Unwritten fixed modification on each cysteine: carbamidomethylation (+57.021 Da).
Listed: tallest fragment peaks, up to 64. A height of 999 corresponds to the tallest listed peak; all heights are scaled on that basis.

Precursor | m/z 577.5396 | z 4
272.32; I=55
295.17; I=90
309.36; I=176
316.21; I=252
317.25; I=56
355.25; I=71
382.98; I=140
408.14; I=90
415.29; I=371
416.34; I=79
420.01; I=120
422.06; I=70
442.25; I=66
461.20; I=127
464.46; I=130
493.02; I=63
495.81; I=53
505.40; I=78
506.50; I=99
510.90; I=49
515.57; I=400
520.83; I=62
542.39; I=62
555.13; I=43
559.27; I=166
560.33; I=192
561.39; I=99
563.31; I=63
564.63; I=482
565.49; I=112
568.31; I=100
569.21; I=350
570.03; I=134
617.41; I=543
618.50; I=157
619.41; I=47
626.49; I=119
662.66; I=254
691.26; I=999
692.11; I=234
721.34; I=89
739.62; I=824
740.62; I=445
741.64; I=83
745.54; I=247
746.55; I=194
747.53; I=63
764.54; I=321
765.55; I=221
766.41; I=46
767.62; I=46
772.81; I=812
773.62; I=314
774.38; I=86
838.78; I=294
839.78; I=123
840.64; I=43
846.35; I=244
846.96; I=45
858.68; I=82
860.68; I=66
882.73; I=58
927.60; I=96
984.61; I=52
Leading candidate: HFHIHPVLGVWGYFPDEEK, 0.90
Error: +0.9 ppm
Share of listed intensity explained: 47%
Bond coverage: 7 of 18
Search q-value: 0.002
Residues whose order the peaks leave open: H1-H3, I4-V10, P15-E18
Interpreted peaks:
y5: 617.41
y5++: 309.36
y6: 764.54
y7: 927.60
y7++: 464.46
y8: 984.61
b3: 422.06
b10++: 569.21
b11++: 662.66
b12++: 691.26
b12+++: 461.20
b13++: 772.81
b13+++: 515.57
b14++: 846.35
b14+++: 564.63
b18+++: 721.34
b9-H2O++: 510.90
b10-H2O++: 560.33
y5 isotope: 618.50

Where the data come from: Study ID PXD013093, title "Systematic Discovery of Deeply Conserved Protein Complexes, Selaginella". The sample was obtained from Selaginella moellendorffii. Recorded for this sample: run type: fraction series; material: green tissue; extract: native protein extract, size exclusion chromatography; fraction: SEC fraction 33. Enzyme used for proteolysis: trypsin. MS/MS acquired on Orbitrap Fusion Lumos. Fragment tolerance: 0.5 m/z.